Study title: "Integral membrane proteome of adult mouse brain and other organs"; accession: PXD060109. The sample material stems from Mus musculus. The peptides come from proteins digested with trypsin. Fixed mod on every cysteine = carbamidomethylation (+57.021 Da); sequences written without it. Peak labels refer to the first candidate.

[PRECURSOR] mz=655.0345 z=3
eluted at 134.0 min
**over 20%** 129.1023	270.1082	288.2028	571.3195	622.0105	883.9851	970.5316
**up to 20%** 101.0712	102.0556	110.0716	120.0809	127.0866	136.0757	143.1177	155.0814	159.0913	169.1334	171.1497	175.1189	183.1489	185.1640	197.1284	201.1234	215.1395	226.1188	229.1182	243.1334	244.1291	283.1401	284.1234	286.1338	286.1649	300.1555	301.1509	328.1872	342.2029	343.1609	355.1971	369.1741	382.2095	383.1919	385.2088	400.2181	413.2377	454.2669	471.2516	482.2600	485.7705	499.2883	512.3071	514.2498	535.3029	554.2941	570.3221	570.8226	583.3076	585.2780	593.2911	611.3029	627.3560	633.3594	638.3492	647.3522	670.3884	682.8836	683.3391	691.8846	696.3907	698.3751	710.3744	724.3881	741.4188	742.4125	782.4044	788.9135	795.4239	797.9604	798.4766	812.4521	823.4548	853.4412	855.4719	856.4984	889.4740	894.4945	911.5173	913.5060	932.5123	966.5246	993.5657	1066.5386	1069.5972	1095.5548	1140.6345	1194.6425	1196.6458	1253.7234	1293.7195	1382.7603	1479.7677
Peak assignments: y1 (175.1189), y2 (288.2028), y5 (571.3195), y5 2+ (286.1649), y6 (670.3884), y7 (798.4766), y8 (913.5060), y9 (970.5316), y9 2+ (485.7705), y10 (1069.5972), y10 2+ (535.3029), y11 (1140.6345), y11 2+ (570.8226), y12 (1253.7234), y13 (1382.7603), y13 2+ (691.8846), y14 2+ (741.4188), y15 2+ (797.9604), y16 2+ (855.4719), y17 2+ (883.9851), y18 2+ (932.5123), y18 3+ (622.0105), b2 (197.1284), b4 (369.1741), b5 (482.2600), b7 (710.3744), b8 (823.4548), b9 (894.4945), b10 (993.5657), b13 2+ (647.3522), y5-NH3 (554.2941), y13-H2O 2+ (682.8836), b13-H2O 2+ (638.3492), a2 (169.1334), a5 (454.2669), int(PG-CO) (127.0866), int(PG) (155.0814), int(DI-CO) (201.1234), int(EI-CO) (215.1395), int(DI) (229.1182), int(EI) (243.1334), int(DK) (244.1291), int(PGD) (270.1082), int(PAD) (284.1234), int(ADI) (300.1555), int(GDK) (301.1509), int(DIV) (328.1872), int(IVE) (342.2029), int(AVGD) (343.1609), int(PGDI) (383.1919), int(GDIV) (385.2088), int(VGDK) (400.2181), int(VEIA) (413.2377), int(PGDIVE) (611.3029), immonium E (102.0556)
Top candidate: VPGDIVEIAVGDKVPADIR - 0.99
Modifications: none | Elemental formula: C87H147N23O28 | Calculated mass: 1962.0786 Da | Mass error: +1.6 ppm | Backbone bonds with an ion: 16 of 18 | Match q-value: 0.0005 | Protein's organism: Mus musculus | Neutral mass: 1962.082 Da